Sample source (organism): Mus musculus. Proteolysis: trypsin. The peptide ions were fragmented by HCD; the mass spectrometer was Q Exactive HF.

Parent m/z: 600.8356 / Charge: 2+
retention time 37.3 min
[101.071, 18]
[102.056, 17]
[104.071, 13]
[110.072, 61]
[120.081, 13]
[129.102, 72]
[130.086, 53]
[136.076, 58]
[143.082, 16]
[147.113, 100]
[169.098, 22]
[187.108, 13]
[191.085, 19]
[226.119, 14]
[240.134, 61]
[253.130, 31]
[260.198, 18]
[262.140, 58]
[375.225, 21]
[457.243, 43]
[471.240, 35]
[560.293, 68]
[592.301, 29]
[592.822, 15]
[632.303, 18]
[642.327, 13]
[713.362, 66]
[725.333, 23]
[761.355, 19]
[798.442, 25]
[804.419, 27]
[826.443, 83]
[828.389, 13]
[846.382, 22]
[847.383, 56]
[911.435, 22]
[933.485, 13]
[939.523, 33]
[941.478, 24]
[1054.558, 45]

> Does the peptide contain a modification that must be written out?
Negative.

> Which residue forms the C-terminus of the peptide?
K, that is, lysine.

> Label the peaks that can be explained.
E immonium	102.056
y1-H2O	129.102
y1-NH3	130.086
y1	147.113
y2	262.140
y3	375.225
b6	642.327
b7	713.362
b8	826.443
b9	939.523
b10	1054.558

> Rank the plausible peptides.
AREGEVAIIDK
Certainty: almost certain

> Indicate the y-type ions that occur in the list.
y1, y2 and y3.

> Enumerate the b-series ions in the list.
b6, b7, b8, b9 and b10.

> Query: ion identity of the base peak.
m/z 147.113 is assigned as y1, that is, the last residue (K), charge 1+.